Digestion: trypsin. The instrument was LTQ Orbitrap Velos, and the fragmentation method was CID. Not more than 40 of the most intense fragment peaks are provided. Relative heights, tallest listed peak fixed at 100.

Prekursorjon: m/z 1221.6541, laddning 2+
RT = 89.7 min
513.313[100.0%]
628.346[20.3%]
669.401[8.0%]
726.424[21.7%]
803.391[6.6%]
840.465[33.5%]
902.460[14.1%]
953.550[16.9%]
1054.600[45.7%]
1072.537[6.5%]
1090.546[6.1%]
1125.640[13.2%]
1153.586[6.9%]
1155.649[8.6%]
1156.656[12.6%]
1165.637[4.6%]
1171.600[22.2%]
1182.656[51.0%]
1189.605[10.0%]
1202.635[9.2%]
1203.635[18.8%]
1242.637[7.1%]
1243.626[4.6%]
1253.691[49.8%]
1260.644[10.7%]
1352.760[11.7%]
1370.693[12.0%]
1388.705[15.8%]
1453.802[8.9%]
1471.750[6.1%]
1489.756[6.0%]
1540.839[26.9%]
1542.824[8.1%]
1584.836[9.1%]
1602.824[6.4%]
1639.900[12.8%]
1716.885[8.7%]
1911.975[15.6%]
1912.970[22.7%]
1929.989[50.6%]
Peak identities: 513.313 y_5; 669.401 y_7 +GV; 726.424 y_8 +G; 840.465 y_9 +N; 953.550 y_10 +L; 1054.600 y_11 +T; 1125.640 y_12 +A; 1182.656 y_13 +G; 1253.691 y_14 +A; 1352.760 y_15 +V; 1453.802 y_16 +T; 1540.839 y_17 +S; 1639.900 y_18 +V; 803.391 b_8; 902.460 b_9 +V; 1090.546 b_11 +ST; 1189.605 b_12 +V; 1260.644 b_13 +A; 1388.705 b_15 +GA; 1489.756 b_16 +T; 1602.824 b_17 +L; 1716.885 b_18 +N; 1929.989 b_21 +GGV; 1165.637 y_13-17; 1072.537 b_11-18; 1171.600 b_12-18; 1242.637 b_13-18; 1370.693 b_15-18; 1471.750 b_16-18; 1584.836 b_17-18; 1911.975 b_21-18; 1912.970 b_21-17
Possible sequences:
1. MVDLSTGVVSTVAGATLNGGVPIAGR (prob. 99%)
Modifications: none
Calculated monoisotopic mass: 2441.2948 Da
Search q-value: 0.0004
Order not shown by the fragments: M1-V8, G20-V21, P22-R26